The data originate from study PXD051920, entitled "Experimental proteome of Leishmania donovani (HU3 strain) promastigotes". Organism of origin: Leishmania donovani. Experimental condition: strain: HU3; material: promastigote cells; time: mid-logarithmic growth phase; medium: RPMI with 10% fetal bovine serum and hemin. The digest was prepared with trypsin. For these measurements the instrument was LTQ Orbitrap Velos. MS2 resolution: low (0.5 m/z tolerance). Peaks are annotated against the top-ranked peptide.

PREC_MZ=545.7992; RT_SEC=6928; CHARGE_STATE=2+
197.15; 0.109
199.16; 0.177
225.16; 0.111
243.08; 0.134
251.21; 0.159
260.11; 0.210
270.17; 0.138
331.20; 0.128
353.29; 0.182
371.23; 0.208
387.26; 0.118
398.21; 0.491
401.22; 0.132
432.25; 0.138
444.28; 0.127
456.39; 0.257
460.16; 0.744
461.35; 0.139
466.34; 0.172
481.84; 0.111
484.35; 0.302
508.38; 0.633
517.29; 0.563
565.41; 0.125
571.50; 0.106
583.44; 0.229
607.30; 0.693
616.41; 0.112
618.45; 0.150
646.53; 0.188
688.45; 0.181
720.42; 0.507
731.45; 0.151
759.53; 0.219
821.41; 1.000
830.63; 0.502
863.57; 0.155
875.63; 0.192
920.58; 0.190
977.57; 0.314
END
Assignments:
  270.17 b3
  353.29 b4-H2O
  371.23 b4
  456.39 a5
  466.34 b5-H2O
  484.35 b5
  508.38 y4
  565.41 b6-H2O
  583.44 b6
  607.30 y5
  720.42 y6
  821.41 y7
  920.58 y8
  977.57 y9
Peptide candidates:
1. LGVTLVDMDK | 0.99
Mods: none; Precursor error: +9.0 ppm; Share of listed intensity explained: 47%; Neutral mass: 1089.584 Da